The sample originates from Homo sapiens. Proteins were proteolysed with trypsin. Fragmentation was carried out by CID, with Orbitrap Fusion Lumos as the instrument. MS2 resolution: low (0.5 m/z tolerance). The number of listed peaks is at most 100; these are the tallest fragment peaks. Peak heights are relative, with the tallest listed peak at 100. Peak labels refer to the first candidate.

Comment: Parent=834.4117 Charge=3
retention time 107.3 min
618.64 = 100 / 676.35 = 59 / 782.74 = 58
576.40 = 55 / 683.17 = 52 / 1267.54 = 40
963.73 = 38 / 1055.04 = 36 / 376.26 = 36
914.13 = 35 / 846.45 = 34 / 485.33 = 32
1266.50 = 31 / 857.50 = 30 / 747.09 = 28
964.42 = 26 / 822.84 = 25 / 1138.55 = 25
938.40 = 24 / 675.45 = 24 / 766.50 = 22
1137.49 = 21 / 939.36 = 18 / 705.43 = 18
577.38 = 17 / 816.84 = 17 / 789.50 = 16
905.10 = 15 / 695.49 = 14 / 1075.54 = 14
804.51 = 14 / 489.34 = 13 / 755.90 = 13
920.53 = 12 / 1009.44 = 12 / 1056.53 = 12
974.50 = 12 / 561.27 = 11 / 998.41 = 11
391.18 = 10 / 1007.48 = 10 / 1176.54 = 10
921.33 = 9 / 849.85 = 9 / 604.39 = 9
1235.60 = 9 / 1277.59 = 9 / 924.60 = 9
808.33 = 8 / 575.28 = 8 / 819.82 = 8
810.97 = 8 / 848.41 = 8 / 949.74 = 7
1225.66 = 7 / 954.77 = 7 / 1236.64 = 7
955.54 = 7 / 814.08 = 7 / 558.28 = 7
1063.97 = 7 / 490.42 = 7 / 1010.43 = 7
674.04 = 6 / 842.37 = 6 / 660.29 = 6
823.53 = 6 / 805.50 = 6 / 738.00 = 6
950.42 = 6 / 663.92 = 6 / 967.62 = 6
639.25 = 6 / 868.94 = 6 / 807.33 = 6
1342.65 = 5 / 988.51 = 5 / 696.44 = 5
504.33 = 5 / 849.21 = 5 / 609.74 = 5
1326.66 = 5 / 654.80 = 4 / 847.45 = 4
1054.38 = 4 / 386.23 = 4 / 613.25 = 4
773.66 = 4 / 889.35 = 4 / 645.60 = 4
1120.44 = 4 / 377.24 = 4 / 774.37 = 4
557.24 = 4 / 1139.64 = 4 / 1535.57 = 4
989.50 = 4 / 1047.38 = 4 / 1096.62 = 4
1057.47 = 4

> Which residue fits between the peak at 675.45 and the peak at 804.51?
The spacing of 129.06 matches glutamate (E), whose residue mass is 129.04.

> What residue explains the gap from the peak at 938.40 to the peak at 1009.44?
Taking the difference yields 71.04, in agreement with alanine (A), residue mass 71.04.

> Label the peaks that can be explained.
376.26 (y1) | 489.34 (y2) | 576.40 (y3) | 675.45 (y4) | 804.51 (y5) | 967.62 (y6) | 1138.55 (y8) | 1235.60 (y9) | 618.64 (y9++) | 683.17 (y10++) | 747.09 (y11++) | 782.74 (y12++) | 920.53 (y14++) | 964.42 (y15++) | 575.28 (b6) | 938.40 (b9) | 1009.44 (b10) | 1137.49 (b11) | 1266.50 (b12) | 849.85 (b16++) | 914.13 (b17++) | 557.24 (b6-H2O) | 807.33 (b8-H2O) | 808.33 (b8-NH3) | 905.10 (b17-H2O++) | 391.18 (a4) | 377.24 (y1 M+1) | 577.38 (y3 M+1) | 805.50 (y5 M+1) | 939.36 (b9 M+1) | 1010.43 (b10 M+1) | 1139.64 (y8 M+1) | 1236.64 (y9 M+1)

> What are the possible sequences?
NGSC(cam)GVSYIAQEPGNYEVSIK(tmt)
Confidence: confident

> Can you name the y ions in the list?
y1, y2, y3, y4, y5, y6, y8, y9, y10, y11, y12, y14 and y15.

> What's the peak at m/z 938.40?
m/z 938.40 is labelled b9, which refers to the first 9 residues (NGSCGVSYI), charge 1+.

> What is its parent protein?
Filamin-B (FLNB, O75369), residues 2245 to 2265.

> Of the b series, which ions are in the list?
b6, b9, b10, b11, b12, b16 and b17.